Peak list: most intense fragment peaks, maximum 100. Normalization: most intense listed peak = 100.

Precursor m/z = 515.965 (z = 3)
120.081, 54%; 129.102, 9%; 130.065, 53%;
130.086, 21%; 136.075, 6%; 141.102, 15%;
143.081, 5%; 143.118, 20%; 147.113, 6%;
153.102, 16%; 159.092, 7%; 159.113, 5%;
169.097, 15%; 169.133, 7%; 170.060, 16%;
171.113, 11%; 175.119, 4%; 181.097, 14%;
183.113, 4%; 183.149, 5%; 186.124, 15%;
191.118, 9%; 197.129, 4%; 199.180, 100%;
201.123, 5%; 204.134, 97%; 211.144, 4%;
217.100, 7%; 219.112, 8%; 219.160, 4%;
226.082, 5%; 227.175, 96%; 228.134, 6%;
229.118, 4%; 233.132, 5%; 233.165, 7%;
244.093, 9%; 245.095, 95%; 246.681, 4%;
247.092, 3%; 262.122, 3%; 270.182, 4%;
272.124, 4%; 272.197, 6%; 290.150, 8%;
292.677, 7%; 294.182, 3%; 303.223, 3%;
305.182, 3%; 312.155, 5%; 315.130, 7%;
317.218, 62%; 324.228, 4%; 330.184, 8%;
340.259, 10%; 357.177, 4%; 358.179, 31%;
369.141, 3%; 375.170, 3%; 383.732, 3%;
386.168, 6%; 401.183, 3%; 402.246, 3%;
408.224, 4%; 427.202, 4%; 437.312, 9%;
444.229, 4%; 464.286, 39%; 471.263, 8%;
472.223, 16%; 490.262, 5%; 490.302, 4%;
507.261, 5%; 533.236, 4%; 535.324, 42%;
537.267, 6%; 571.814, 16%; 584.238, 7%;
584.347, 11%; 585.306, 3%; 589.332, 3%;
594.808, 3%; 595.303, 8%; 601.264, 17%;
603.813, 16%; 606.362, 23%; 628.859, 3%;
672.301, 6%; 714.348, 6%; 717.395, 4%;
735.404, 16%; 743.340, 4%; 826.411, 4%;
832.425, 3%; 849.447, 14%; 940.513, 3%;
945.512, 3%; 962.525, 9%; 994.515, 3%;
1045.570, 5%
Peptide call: no peptide assigned

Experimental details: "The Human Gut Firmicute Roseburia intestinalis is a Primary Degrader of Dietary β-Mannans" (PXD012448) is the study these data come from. The origin of the sample is Roseburia intestinalis L1-82. Experimental condition: strain: L1-82; genome: PRJNA30005; medium: YCFA with 0.5% glucose; time: mid-exponential phase. Enzyme used for proteolysis: trypsin. The measurements used Q Exactive as the mass spectrometer and HCD for fragmentation.